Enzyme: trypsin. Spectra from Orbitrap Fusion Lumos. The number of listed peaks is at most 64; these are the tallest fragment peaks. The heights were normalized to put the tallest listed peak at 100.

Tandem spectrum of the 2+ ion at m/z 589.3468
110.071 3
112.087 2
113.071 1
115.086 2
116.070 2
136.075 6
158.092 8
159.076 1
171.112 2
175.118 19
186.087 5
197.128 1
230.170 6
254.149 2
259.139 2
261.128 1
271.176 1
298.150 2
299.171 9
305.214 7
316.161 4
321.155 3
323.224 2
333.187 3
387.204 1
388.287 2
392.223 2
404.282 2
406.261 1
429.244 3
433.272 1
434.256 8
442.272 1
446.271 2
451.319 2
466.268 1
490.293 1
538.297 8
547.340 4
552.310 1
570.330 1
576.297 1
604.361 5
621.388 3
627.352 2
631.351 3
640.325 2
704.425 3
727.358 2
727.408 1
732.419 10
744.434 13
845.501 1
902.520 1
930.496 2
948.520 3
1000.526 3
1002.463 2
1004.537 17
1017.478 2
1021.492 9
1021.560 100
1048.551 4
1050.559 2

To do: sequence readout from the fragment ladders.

Precursor m/z = 589.3468, charge = 2+, neutral mass = 1176.679 Da.

Beginning at water plus a proton (19.018), read the y ions from the C-terminus:
y1 175.118: +156.100 = R
y3 333.187: +158.069 = a gap consistent with A + S, or G + T
y4 446.271: +113.084 = L/I
y6 631.351: +185.080 = a gap consistent with A + N, or G + Q
y7 744.434: +113.083 = L/I
Mass difference, last y ion to MH+: 433.25 = E with the terminal +304.21

b ions in order from the N-terminus, measured from a proton (1.007):
b1 434.256: +433.249 = E with the terminal +304.21
b2 547.340: +113.084 = L/I
b3 604.361: +57.021 = G
b4 732.419: +128.058 = Q
b5 845.501: +113.082 = L/I
b6 902.520: +57.019 = G
From the final b ion to the whole peptide (MH+ minus water): 257.16 = a gap consistent with R + T

Across the two ladders, b 902.520 to the complement of y 175.118: 101.06 = T

The spectrum is assigned to (+304.21)-ELGQIGTR, calculated mass 1176.679 Da. The mass differences alone cannot distinguish L from I.

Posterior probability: 99%
Fragment ions:
Imm-R-NH3: 112.087
y1-NH3: 158.092
y1: 175.118
y2-NH3: 259.139
LGQ internal: 299.171
whole tag: 305.214
y3-NH3: 316.161
y3: 333.187
a1: 406.261
y4-NH3: 429.244
b1: 434.256
y4: 446.271
b2: 547.340
b3: 604.361
y6: 631.351
a4: 704.425
y7-NH3: 727.408
b4: 732.419
y7: 744.434
b5: 845.501
b6: 902.520